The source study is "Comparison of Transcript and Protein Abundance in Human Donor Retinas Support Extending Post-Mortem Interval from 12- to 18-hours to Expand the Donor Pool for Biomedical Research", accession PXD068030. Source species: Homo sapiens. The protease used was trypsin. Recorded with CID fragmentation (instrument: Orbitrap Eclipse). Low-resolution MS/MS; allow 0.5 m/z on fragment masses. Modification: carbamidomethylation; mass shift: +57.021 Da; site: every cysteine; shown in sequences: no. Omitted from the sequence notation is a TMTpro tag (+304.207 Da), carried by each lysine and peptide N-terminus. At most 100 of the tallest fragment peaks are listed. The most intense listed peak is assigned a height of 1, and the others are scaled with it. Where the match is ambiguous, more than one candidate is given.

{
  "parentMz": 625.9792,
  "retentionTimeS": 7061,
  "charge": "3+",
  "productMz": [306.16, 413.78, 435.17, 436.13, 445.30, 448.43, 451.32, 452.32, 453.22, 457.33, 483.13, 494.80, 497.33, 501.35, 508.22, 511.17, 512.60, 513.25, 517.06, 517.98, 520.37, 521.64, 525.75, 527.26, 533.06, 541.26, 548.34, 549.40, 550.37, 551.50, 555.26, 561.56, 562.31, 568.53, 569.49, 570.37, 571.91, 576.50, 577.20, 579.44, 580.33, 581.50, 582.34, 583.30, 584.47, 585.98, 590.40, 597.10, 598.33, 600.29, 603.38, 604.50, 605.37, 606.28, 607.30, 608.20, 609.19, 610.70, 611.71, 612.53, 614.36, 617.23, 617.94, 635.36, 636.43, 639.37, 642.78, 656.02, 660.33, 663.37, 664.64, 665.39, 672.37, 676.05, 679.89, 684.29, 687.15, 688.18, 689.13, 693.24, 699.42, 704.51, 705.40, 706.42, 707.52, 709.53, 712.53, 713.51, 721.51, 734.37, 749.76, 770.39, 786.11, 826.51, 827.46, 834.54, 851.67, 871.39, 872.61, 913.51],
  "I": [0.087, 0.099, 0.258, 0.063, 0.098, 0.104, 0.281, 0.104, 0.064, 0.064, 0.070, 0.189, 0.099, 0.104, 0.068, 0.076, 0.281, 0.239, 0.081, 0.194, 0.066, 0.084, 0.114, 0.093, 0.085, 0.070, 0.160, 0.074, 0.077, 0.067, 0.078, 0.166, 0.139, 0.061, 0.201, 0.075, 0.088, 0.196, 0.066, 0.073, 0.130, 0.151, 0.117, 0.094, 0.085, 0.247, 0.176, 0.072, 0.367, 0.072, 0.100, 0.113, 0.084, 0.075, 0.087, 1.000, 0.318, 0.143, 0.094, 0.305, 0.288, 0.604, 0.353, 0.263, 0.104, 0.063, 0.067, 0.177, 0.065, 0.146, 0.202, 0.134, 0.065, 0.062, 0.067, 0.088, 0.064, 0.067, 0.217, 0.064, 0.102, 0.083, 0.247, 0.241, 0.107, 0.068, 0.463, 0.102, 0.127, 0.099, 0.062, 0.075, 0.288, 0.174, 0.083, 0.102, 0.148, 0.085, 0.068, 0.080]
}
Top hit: TAWYSEQASLEMR
Estimated confidence: 99%
Not ruled out: none found
PTMs: only the fixed ones; Formula: C76[13C]7H127N19[15N]2O26S; Calculated mass: 1874.9157 Da; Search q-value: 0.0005; Taxon: Homo sapiens; Observed mass: 1874.916 Da; Peptide ends: one end was not made by the enzyme; Order not shown by the fragments: T1-W3
Ions assigned:
| m/z | ion |
|---|---|
| 712.53 | b10-18^2 |
| 598.33 | y10-18^2 |
| 612.53 | b8-18^2 |
| 786.11 | b11^2 |
| 635.36 | y5 |
| 435.17 | y3 |
| 585.98 | b7^2 |
| 826.51 | b4 |
| 548.34 | y4 |
| 851.67 | b12^2 |
| 663.37 | b3 |
| 721.51 | b10^2 |
| 525.75 | y9^2 |
| 636.43 | y5 13C |
| 834.54 | y7 |
| 306.16 | y2 |
| 607.30 | y10^2 |
| 827.46 | b4 13C |
| 913.51 | b5 |
| 549.40 | y4 13C |
| 436.13 | y3 13C |